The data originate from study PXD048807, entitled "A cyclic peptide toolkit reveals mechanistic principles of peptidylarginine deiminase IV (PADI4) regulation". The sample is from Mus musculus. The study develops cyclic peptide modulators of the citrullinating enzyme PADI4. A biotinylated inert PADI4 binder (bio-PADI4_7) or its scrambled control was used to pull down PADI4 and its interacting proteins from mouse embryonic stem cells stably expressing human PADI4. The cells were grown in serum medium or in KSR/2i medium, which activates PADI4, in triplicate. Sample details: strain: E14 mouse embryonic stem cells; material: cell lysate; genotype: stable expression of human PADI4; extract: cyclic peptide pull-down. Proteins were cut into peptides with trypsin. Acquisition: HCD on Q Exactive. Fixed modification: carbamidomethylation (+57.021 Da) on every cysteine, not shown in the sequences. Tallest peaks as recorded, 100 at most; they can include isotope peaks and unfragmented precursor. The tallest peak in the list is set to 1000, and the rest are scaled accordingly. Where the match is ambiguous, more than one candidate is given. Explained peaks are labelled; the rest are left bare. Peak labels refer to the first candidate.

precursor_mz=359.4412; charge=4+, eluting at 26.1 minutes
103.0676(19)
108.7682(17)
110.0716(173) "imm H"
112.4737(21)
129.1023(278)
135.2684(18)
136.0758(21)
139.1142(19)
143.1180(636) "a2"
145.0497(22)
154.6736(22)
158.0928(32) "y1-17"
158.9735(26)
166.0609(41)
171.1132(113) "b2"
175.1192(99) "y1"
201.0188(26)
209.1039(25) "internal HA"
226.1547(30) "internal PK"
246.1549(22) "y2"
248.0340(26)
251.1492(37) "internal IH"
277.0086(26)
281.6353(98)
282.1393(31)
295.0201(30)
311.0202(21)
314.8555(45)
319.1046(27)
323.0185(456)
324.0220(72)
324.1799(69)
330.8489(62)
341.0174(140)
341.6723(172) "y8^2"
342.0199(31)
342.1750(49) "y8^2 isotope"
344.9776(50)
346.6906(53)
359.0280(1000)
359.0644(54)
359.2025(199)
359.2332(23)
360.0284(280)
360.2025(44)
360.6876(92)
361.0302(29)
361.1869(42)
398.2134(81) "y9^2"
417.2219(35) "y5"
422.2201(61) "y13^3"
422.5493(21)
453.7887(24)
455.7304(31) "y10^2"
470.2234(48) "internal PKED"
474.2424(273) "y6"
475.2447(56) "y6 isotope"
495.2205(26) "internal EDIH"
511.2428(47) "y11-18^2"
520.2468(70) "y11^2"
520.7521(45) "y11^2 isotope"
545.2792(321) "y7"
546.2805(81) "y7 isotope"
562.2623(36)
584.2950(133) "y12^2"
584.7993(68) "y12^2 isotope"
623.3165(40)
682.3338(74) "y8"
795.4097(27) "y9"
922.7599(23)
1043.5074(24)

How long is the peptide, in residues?
Number of residues: 15.

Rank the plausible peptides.
AVPKEDIHAGGGGAR, secure, 99%

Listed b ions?
b2.

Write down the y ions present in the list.
y1, y2, y5, y6, y7, y8, y9, y10, y11, y12 and y13.

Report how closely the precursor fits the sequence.
The error is -1.3 ppm, given a calculated m/z of 359.4417.

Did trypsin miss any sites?
After K4; 1 in total.